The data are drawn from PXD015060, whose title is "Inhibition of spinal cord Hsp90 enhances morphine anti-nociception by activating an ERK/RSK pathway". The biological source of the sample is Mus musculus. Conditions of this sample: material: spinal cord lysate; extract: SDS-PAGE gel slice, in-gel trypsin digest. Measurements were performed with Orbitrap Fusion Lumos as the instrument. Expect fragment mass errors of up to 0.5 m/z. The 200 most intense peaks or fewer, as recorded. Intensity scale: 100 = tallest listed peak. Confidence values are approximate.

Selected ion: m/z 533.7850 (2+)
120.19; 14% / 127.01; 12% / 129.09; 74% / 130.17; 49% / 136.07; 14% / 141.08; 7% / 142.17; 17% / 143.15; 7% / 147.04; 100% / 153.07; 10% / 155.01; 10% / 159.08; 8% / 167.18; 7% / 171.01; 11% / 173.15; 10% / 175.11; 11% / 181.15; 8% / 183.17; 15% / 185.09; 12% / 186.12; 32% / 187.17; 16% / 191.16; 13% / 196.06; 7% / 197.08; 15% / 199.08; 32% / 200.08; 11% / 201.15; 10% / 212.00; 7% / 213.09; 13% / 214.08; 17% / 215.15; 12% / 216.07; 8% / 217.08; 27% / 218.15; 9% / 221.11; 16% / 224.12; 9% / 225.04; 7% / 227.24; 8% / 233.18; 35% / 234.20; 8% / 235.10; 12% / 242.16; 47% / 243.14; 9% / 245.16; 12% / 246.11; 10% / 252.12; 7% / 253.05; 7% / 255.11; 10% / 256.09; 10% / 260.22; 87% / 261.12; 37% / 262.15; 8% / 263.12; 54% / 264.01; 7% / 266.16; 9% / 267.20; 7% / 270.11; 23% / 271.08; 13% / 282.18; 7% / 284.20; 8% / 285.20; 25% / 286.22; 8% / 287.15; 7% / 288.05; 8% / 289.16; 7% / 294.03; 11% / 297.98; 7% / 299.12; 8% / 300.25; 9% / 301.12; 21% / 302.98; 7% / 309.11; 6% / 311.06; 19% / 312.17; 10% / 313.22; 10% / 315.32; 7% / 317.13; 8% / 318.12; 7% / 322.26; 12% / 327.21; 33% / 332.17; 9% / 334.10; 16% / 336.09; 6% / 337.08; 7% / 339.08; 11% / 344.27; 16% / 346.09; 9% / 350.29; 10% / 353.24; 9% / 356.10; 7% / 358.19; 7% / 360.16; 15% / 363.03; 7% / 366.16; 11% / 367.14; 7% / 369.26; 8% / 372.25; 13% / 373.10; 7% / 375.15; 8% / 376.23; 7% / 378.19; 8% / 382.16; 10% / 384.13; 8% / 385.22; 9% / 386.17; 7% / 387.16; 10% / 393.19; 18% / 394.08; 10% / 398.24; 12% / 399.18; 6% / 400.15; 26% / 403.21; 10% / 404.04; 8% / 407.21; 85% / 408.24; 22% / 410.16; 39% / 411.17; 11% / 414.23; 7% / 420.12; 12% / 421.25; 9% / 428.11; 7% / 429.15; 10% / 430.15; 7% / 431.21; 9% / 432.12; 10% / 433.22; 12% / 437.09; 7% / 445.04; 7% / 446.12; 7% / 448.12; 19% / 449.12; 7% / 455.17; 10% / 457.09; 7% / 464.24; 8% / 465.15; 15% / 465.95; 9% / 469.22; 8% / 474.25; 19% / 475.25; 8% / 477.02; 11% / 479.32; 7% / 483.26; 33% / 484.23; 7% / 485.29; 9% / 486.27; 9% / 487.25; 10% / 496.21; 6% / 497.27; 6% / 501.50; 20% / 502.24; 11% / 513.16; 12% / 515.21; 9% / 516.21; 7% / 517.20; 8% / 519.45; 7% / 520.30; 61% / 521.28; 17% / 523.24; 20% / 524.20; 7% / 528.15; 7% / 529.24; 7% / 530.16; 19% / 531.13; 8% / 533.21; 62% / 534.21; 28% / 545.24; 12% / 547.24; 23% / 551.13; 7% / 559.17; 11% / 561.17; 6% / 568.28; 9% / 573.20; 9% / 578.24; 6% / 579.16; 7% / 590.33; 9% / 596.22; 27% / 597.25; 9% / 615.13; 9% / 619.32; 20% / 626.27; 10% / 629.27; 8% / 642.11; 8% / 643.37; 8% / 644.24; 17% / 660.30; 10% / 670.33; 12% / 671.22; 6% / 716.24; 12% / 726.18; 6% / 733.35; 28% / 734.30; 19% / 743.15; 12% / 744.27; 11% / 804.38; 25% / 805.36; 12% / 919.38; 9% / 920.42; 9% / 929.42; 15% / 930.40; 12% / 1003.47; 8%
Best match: M(ox)DANVLFLK
Probability correct: 99%
Runners-up: nothing close
PTMs: oxidation on M1
Molecular formula: C48H79N11O14S
Monoisotopic mass: 1065.5529 Da
Error: +2.4 ppm
Matched intensity: 26%
Backbone bonds with an ion: 8 of 8
Protein: Sulfotransferase 4A1 (Sult4a1, P63046)
Location: 187-195
Organism: Mus musculus
Observed mass: 1065.555 Da
Peak labels: 129.09 y1-H2O, 147.04 y1, 235.10 a2, 242.16 y2-H2O, 260.22 y2, 263.12 b2, 334.10 b3, 407.21 y3, 408.24 y3 iso1, 448.12 b4, 449.12 b4 iso1, 520.30 y4, 521.28 y4 iso1, 547.24 b5, 619.32 y5, 660.30 b6, 733.35 y6, 804.38 y7, 805.36 y7 iso1, 919.38 y8, 920.42 b8